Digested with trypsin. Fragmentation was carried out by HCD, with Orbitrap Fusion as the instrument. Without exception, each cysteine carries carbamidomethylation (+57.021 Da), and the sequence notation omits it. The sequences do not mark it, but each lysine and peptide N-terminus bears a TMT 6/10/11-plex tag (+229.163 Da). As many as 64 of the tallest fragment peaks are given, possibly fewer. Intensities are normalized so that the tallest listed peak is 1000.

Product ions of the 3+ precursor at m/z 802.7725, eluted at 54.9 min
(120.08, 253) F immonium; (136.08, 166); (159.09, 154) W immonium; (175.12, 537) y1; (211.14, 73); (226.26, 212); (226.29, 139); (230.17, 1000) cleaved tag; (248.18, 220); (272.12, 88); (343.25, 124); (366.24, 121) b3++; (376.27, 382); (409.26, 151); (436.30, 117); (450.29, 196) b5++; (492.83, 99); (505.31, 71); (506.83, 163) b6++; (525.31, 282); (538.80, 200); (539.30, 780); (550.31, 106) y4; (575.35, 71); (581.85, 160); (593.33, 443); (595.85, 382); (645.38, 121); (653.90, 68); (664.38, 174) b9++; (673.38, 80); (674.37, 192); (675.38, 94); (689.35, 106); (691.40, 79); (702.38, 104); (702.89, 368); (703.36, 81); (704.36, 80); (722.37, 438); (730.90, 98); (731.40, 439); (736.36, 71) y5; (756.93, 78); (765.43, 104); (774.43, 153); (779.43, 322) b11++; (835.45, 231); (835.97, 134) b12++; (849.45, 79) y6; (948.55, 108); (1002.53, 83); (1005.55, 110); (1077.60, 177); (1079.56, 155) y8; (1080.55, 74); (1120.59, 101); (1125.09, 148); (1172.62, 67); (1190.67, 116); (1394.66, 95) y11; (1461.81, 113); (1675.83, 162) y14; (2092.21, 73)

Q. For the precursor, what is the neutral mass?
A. The neutral mass is 2405.296 Da, from (m/z − 1.00728) × 3.

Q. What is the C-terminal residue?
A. Arginine (R)

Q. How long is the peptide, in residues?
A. 17 residues long.

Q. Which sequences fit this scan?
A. SGKPALAEDTEIWFLDR, probability 99%